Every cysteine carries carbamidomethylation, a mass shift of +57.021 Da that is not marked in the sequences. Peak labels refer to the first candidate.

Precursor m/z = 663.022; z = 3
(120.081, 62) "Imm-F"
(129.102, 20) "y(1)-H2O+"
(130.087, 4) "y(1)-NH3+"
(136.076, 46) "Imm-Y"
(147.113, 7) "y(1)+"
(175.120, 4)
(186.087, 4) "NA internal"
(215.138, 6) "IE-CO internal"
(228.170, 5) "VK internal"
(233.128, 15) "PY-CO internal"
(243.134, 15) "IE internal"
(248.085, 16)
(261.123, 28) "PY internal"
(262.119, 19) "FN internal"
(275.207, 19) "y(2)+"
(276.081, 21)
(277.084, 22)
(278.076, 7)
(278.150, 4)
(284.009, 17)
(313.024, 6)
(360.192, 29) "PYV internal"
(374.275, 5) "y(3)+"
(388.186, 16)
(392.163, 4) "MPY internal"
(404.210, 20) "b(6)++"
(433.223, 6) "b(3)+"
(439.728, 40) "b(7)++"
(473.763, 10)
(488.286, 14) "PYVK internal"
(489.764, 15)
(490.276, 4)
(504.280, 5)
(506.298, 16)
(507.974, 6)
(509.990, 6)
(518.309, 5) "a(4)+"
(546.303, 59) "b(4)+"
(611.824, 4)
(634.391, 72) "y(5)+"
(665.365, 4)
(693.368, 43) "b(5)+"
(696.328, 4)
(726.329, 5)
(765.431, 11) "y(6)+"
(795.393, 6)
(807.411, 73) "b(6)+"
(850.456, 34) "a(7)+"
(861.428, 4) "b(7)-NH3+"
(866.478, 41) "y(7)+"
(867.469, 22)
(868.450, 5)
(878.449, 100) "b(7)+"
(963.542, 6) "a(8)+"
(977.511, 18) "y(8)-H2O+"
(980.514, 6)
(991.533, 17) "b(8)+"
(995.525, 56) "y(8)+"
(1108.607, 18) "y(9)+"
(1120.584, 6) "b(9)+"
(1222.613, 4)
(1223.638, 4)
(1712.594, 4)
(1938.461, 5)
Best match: REFLFNAIETMPYVKK at M+1
Confidence in the match: highly likely
Lower-ranked matches: none
Elemental formula: C93H144N22O24S; Explained intensity: 79%; Source protein: Ribonucleoside-diphosphate reductase subunit M2 B (RRM2B, Q7LG56); Protein's organism: Homo sapiens; Stretches of unproven order: R1-F3, P12-Y13

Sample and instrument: Species of origin: Homo sapiens. Digestion of the proteins employed trypsin. Fragmentation type: HCD.